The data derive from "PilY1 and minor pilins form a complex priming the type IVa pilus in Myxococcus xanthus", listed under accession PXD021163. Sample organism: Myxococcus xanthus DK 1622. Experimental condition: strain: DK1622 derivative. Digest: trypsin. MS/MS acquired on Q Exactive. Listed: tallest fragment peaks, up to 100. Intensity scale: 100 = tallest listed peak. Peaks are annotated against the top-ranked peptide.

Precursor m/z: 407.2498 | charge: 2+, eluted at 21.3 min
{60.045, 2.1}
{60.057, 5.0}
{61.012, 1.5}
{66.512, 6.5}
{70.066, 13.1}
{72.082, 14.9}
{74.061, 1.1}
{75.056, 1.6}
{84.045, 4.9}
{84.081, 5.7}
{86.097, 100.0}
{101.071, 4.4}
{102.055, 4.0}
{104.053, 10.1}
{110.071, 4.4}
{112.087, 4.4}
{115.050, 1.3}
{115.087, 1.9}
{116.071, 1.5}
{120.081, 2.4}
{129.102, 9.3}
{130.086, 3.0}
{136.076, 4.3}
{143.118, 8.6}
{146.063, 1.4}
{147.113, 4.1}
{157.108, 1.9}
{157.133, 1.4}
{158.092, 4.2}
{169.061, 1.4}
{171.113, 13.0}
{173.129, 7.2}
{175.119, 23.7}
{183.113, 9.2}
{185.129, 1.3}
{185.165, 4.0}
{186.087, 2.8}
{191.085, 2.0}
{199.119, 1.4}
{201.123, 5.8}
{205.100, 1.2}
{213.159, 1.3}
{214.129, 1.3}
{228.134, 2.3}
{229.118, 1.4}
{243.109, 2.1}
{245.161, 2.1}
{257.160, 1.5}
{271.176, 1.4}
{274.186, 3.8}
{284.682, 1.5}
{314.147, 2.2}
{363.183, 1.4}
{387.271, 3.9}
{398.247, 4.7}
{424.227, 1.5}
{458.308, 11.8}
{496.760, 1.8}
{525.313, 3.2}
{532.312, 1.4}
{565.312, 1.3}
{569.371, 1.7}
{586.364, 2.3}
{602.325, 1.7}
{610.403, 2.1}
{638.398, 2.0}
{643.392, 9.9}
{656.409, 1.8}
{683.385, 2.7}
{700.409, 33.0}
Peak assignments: [(175.119, "y1+"), (274.186, "y2+"), (387.271, "y3+"), (458.308, "y4+"), (586.364, "y5+"), (643.392, "y6+"), (700.409, "y7+"), (171.113, "b2+"), (228.134, "b3+"), (157.108, "y1-H2O+"), (158.092, "y1-NH3+"), (257.160, "y2-NH3+"), (683.385, "y7-NH3+"), (143.118, "a2+"), (398.247, "precursor-H2O++"), (115.050, "int GG"), (157.133, "int AI-CO"), (185.129, "int AI"), (185.165, "int IV-CO"), (186.087, "int GQ"), (213.159, "int IV"), (243.109, "int GGQ"), (314.147, "int GGQA"), (72.082, "immonium V"), (84.045, "immonium Q-NH3"), (86.097, "immonium L/I"), (101.071, "immonium Q"), (112.087, "immonium R-NH3")]
Best match: LGGQAIVR
Estimated confidence: 99%
Could also be: none in contention
Modifications: none
Formula: C35H64N12O10
Calculated mass: 812.4868 Da
Matched intensity: 66%
Species: Myxococcus xanthus